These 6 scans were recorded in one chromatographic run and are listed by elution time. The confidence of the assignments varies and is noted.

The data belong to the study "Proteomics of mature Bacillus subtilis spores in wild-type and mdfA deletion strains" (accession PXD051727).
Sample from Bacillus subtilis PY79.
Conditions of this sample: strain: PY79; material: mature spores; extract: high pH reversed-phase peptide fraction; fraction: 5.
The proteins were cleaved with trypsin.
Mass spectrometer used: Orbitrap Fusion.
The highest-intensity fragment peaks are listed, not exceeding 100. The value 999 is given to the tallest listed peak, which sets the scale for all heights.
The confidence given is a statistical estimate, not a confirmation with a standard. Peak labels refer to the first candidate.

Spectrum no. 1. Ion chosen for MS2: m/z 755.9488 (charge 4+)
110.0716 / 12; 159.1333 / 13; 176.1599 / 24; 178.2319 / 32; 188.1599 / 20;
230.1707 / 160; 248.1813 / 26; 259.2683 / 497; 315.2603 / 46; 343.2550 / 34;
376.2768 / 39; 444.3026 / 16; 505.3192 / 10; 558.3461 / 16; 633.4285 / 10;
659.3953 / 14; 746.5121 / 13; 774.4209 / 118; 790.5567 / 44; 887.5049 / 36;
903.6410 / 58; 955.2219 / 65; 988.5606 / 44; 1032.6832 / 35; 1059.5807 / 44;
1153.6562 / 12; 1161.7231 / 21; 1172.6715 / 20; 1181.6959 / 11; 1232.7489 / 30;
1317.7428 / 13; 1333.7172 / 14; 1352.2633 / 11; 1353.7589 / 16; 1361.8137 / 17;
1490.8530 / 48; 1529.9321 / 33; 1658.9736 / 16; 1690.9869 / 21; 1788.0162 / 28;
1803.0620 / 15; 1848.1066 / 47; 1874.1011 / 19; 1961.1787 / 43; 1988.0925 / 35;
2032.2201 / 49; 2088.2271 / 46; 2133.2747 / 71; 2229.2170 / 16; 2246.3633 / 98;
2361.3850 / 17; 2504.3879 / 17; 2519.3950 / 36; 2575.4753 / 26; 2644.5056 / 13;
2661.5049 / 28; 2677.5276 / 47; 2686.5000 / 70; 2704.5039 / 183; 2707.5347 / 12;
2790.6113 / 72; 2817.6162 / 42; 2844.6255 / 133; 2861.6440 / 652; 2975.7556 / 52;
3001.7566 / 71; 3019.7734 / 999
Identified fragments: 376.2768 (y1 +K[+229.1629]); 790.5567 (y3 +GK[+229.1629]); 903.6410 (y4 +L); 1032.6832 (y5 +E); 1161.7231 (y6 +E); 1361.8137 (y8 +EA); 1490.8530 (y9 +E); 1848.1066 (y10 +K[+229.1629]); 1961.1787 (y11 +L); 2032.2201 (y12 +A); 2133.2747 (y13 +T); 2246.3633 (y14 +I); 2361.3850 (y15 +D); 2677.5276 (y18 +TNT); 343.2550 (b1 +[+229.1629]-L); 444.3026 (b2 +T); 558.3461 (b3 +N); 659.3953 (b4 +T); 774.4209 (b5 +D); 887.5049 (b6 +I); 988.5606 (b7 +T); 1059.5807 (b8 +A); 1172.6715 (b9 +L); 1529.9321 (b10 +K[+229.1629]); 1658.9736 (b11 +E); 1788.0162 (b12 +E); 1988.0925 (b14 +AE); 2644.5056 (b18); 315.2603 (a1); 3019.7734 (parent); 230.1707 (whole tag)
Candidate sequences:
1. [+229.1629]-LTNTDITALK[+229.1629]EEAEELGK[+229.1629]K[+229.1629] with an M+1 precursor, 0.99
Formula: C122[13C]16H235N27[15N]4O42 | Intensity explained: 50% | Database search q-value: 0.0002

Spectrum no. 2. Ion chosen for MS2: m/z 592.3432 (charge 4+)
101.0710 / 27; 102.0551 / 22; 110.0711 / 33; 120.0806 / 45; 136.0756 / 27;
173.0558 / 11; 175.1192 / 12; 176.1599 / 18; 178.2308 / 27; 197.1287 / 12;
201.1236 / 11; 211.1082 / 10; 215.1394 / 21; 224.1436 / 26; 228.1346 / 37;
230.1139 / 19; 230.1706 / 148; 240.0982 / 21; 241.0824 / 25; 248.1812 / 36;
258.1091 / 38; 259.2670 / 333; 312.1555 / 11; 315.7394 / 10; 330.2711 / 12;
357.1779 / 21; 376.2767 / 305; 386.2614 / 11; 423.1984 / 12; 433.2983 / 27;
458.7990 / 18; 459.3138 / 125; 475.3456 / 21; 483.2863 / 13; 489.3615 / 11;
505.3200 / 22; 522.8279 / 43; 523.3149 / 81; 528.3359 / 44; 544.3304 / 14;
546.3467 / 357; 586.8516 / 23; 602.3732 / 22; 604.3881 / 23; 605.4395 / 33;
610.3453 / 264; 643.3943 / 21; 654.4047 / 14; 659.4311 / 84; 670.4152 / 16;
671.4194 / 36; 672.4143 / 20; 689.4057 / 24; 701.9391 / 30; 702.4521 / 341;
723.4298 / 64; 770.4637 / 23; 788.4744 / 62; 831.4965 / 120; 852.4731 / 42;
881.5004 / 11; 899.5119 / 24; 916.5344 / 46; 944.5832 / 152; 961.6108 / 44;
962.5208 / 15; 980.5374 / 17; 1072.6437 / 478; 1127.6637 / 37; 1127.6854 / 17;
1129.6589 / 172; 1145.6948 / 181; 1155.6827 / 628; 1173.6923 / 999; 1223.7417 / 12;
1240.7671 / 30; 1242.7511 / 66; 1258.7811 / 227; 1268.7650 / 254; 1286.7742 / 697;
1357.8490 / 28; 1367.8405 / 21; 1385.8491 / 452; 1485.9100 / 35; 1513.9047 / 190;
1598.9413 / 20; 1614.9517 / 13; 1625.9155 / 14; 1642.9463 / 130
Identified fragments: 376.2767 (y1 +K[+229.1629]); 523.3149 (y2 +M[+15.9949]); 610.3453 (y3 +S); 723.4298 (y4 +L); 852.4731 (y5 +E); 980.5374 (y6 +Q); 702.4521 (b2 +[+229.1629]-K[+229.1629]D); 831.4965 (b3 +E); 944.5832 (b4 +L); 1072.6437 (b5 +Q); 1173.6923 (b6 +T); 1286.7742 (b7 +I); 1385.8491 (b8 +V); 1513.9047 (b9 +Q); 1642.9463 (b10 +E); 459.3138 (y2-CH4SO); 546.3467 (y3-CH4SO); 659.4311 (y4-CH4SO); 788.4744 (y5-CH4SO); 916.5344 (y6-CH4SO); 962.5208 (y6-H2O); 1155.6827 (b6-H2O); 1268.7650 (b7-H2O); 1367.8405 (b8-H2O); 1625.9155 (b10-NH3); 1145.6948 (a6); 1258.7811 (a7); 1357.8490 (a8); 1485.9100 (a9); 1614.9517 (a10); 197.1287 (internal TI-H2O); 201.1236 (internal LS); 215.1394 (internal TI); 228.1346 (internal VQ); 230.1139 (internal QT); 240.0982 (internal QE-H2O); 258.1091 (internal QE); 357.1779 (internal VQE); 101.0710 (imm. Q); 102.0551 (imm. E); 230.1706 (whole tag)
Candidate sequences:
1. [+229.1629]-K[+229.1629]DELQTIVQELSM[+15.9949]K[+229.1629] with an M+1 precursor, 0.99
Formula: C95[13C]12H184N21[15N]3O32S | Intensity explained: 81% | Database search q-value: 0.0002

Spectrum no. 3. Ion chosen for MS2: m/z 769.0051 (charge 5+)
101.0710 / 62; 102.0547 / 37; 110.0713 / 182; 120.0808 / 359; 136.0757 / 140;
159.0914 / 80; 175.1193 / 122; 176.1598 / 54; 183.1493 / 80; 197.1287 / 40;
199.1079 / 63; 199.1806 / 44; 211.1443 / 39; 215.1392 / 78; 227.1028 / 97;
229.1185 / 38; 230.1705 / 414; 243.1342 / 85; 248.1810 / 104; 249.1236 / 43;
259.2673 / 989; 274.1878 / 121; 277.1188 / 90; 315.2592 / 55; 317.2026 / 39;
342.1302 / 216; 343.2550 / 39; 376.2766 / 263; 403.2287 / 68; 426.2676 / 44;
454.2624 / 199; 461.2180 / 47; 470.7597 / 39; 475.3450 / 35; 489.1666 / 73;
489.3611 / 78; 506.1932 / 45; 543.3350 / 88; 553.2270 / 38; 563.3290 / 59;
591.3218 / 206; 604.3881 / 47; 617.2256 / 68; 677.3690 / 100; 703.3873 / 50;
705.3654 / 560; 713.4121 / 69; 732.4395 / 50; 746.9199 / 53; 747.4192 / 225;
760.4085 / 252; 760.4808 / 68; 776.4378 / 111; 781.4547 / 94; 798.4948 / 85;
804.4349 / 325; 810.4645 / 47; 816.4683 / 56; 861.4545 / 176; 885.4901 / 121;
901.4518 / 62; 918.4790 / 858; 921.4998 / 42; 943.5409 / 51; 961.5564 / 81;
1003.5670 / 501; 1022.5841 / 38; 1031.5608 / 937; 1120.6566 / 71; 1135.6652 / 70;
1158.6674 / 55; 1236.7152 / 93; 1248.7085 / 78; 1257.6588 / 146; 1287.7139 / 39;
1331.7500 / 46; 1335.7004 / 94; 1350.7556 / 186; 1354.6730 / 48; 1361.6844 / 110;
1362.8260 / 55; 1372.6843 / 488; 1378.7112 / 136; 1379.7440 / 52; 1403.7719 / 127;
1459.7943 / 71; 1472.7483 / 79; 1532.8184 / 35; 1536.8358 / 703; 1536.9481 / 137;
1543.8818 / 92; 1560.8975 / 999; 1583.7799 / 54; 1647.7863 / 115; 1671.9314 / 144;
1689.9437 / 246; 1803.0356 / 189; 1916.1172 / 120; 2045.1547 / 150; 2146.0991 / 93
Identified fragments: 175.1193 (y1 +R); 274.1878 (y2 +V); 403.2287 (y3 +E); 1022.5841 (y6 +FK[+229.1629]D); 1135.6652 (y7 +L); 1236.7152 (y8 +T); 1350.7556 (y9 +N); 1560.8975 (y11 +PL); 1689.9437 (y12 +E); 1803.0356 (y13 +I); 1916.1172 (y14 +L); 2045.1547 (y15 +E); 317.2026 (b1 +[+229.1629]-S); 454.2624 (b2 +H); 591.3218 (b3 +H); 705.3654 (b4 +N); 804.4349 (b5 +V); 861.4545 (b6 +G); 918.4790 (b7 +G); 1031.5608 (b8 +L); 1257.6588 (b10 +PE); 1372.6843 (b11 +D); 1647.7863 (b13 +M[+15.9949]Q); 1543.8818 (y11-NH3); 1671.9314 (y12-H2O); 901.4518 (b7-NH3); 1354.6730 (b11-H2O); 1583.7799 (b13-CH4SO); 426.2676 (a2); 563.3290 (a3); 677.3690 (a4); 776.4378 (a5); 1003.5670 (a8); 183.1493 (internal LP-CO); 197.1287 (internal TL-H2O); 199.1079 (internal PE-CO); 211.1443 (internal LP); 215.1392 (internal TL); 227.1028 (internal PE); 229.1185 (internal EV); 243.1342 (internal EL); 249.1236 (internal FE-CO); 277.1188 (internal FE); 342.1302 (internal PED); 489.1666 (internal PEDM[+15.9949]); 617.2256 (internal PEDM[+15.9949]Q); 101.0710 (imm. Q); 102.0547 (imm. E); 110.0713 (imm. H); 120.0808 (imm. F); 230.1705 (whole tag)
Candidate sequences:
1. [+229.1629]-SHHNVGGLPEDM[+15.9949]QFELIEPLNTLFK[+229.1629]DEVR with an M+2 precursor, 0.99
Formula: C165[13C]8H270N42[15N]2O52S | Intensity explained: 64% | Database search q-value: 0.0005

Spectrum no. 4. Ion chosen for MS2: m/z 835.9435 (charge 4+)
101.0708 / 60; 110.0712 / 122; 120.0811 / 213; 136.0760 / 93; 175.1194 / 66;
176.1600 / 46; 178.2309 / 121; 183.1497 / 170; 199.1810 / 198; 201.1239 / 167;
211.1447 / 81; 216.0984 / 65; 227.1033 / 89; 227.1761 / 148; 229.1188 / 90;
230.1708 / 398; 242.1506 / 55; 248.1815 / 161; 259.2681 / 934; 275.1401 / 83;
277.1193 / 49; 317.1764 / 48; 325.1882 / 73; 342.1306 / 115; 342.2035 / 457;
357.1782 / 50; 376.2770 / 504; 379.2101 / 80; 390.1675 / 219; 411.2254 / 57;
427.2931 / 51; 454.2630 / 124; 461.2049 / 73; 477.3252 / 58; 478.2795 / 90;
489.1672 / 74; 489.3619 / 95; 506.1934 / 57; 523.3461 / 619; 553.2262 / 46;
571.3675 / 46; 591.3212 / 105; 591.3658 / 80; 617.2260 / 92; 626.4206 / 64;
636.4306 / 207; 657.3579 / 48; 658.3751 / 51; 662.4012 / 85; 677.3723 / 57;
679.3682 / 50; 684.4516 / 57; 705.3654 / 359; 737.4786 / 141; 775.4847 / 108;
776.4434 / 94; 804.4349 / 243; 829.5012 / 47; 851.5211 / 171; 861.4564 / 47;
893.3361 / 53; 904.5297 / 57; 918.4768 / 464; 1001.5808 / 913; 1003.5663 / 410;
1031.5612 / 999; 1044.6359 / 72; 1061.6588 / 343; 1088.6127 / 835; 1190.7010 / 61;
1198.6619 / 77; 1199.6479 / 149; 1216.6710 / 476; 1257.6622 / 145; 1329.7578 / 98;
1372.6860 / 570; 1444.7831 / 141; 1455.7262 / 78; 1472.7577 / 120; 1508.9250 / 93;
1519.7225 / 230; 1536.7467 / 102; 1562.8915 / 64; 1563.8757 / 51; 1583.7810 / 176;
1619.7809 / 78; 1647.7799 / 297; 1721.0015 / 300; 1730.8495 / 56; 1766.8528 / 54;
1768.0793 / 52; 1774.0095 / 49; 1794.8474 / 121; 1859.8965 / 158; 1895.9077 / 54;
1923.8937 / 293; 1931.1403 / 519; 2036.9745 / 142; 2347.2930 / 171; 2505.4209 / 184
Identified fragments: 376.2770 (y1 +K[+229.1629]); 523.3461 (y2 +F); 636.4306 (y3 +L); 737.4786 (y4 +T); 851.5211 (y5 +N); 1061.6588 (y7 +PL); 1190.7010 (y8 +E); 454.2630 (b2 +[+229.1629]-SH); 591.3212 (b3 +H); 705.3654 (b4 +N); 804.4349 (b5 +V); 861.4564 (b6 +G); 918.4768 (b7 +G); 1031.5612 (b8 +L); 1257.6622 (b10 +PE); 1372.6860 (b11 +D); 1519.7225 (b12 +M[+15.9949]); 1647.7799 (b13 +Q); 1794.8474 (b14 +F); 1923.8937 (b15 +E); 2036.9745 (b16 +L); 1044.6359 (y7-NH3); 1455.7262 (b12-CH4SO); 1583.7810 (b13-CH4SO); 1730.8495 (b14-CH4SO); 1859.8965 (b15-CH4SO); 677.3723 (a4); 776.4434 (a5); 1003.5663 (a8); 1619.7809 (a13); 1766.8528 (a14); 1895.9077 (a15); 325.1882 (internal PLN); 342.1306 (internal PED); 489.1672 (internal PEDM[+15.9949]); 617.2260 (internal PEDM[+15.9949]Q); 101.0708 (imm. Q); 110.0712 (imm. H); 120.0811 (imm. F); 230.1708 (whole tag)
Candidate sequences:
1. [+229.1629]-SHHNVGGLPEDM[+15.9949]QFELIEPLNTLFK[+229.1629] with an M+1 precursor, 0.99
Formula: C145[13C]8H237N35[15N]2O44S | Intensity explained: 49% | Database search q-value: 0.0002

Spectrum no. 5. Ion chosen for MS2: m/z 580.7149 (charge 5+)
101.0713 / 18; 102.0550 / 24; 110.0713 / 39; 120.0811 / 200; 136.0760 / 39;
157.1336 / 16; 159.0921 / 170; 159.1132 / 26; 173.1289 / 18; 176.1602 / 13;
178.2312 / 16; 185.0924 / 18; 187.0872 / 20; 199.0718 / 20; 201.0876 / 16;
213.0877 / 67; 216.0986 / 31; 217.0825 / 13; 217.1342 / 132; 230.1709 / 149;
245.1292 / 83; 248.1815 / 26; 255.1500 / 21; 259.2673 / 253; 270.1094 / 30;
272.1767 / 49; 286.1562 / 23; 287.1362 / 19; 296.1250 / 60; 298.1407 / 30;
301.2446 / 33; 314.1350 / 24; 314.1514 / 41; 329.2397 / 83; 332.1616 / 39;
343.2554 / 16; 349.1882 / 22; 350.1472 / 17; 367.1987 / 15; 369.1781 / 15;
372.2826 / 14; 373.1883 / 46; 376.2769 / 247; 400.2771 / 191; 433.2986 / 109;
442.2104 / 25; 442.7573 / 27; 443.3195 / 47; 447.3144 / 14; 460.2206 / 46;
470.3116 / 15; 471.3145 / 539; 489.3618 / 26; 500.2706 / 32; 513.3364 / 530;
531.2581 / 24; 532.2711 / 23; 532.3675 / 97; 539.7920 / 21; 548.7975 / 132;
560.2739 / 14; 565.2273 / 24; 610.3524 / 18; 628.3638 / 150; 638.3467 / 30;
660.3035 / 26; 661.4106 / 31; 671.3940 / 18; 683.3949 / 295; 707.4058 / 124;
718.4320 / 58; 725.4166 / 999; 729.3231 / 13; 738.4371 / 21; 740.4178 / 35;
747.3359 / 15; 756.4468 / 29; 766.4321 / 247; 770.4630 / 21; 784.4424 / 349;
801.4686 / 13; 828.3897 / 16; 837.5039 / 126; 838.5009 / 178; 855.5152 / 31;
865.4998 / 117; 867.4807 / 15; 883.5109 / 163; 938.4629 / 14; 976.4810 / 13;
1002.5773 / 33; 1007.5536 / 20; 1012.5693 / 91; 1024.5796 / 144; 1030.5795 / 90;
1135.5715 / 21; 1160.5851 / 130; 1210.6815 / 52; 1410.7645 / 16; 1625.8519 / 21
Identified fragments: 376.2769 (y1 +K[+229.1629]); 513.3364 (y2 +H); 628.3638 (y3 +N[+0.9840]); 725.4166 (y4 +P); 838.5009 (y5 +L); 1024.5796 (y6 +W); 1210.6815 (y8 +SV); 1410.7645 (y10 +AE); 1625.8519 (y12 +SQ); 329.2397 (b1 +[+229.1629]-V); 400.2771 (b2 +A); 471.3145 (b3 +A); 683.3949 (b5 +PD); 784.4424 (b6 +T); 883.5109 (b7 +V); 1030.5795 (b8 +F); 610.3524 (y3-H2O); 707.4058 (y4-H2O); 1007.5536 (y6-NH3); 766.4321 (b6-H2O); 865.4998 (b7-H2O); 1012.5693 (b8-H2O); 301.2446 (a1); 372.2826 (a2); 443.3195 (a3); 756.4468 (a6); 855.5152 (a7); 185.0924 (internal PD-CO); 199.0718 (internal DT-H2O); 201.0876 (internal AE); 213.0877 (internal PD); 216.0986 (internal SQ); 217.0825 (internal DT); 217.1342 (internal FP-CO); 245.1292 (internal FP); 286.1562 (internal VW); 287.1362 (internal SQA); 296.1250 (internal PDT-H2O); 314.1350 (internal PDT); 314.1514 (internal PFS-H2O); 332.1616 (internal PFS); 350.1472 (internal PN[+0.9840]H); 373.1883 (internal SVW); 460.2206 (internal PFSQ); 531.2581 (internal PFSQA); 560.2739 (internal PDTVF); 660.3035 (internal PFSQAE); 101.0713 (imm. Q); 102.0550 (imm. E); 110.0713 (imm. H); 120.0811 (imm. F); 159.0921 (imm. W); 230.1709 (whole tag)
Candidate sequences:
1. [+229.1629]-VAAPDTVFPFSQAESVWLPN[+0.9840]HK[+229.1629], 0.99
Formula: C130[13C]8H205N29[15N]2O37 | Intensity explained: 78% | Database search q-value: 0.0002

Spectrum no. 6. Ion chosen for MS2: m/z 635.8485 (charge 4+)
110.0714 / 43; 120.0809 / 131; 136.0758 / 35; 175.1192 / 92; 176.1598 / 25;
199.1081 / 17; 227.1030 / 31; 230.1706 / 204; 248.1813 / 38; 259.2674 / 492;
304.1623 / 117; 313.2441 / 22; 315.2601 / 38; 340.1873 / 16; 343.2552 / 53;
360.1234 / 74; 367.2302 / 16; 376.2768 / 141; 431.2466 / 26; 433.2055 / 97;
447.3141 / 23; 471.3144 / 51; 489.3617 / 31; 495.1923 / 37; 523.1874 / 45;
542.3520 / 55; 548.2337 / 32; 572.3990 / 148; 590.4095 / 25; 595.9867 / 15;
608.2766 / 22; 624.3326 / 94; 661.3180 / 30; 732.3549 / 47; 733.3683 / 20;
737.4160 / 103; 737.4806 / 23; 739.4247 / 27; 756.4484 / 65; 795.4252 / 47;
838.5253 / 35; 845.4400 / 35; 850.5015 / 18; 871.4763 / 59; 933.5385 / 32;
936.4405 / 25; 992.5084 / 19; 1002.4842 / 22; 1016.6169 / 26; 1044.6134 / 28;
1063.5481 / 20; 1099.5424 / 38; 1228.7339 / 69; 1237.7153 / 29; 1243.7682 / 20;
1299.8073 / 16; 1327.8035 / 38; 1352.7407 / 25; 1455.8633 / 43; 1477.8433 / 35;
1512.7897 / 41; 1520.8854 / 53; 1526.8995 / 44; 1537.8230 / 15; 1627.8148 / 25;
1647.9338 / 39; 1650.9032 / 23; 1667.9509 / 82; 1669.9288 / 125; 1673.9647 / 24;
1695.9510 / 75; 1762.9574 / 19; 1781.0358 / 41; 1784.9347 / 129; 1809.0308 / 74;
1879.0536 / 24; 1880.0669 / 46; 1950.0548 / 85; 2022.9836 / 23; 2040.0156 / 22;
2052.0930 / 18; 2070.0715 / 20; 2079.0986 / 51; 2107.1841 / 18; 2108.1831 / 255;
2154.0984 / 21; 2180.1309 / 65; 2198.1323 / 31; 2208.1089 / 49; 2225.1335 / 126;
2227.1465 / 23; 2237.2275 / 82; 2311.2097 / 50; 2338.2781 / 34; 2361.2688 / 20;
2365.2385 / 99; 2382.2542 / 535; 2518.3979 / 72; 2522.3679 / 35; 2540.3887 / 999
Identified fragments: no ion series assigned
Candidate sequences: no confident match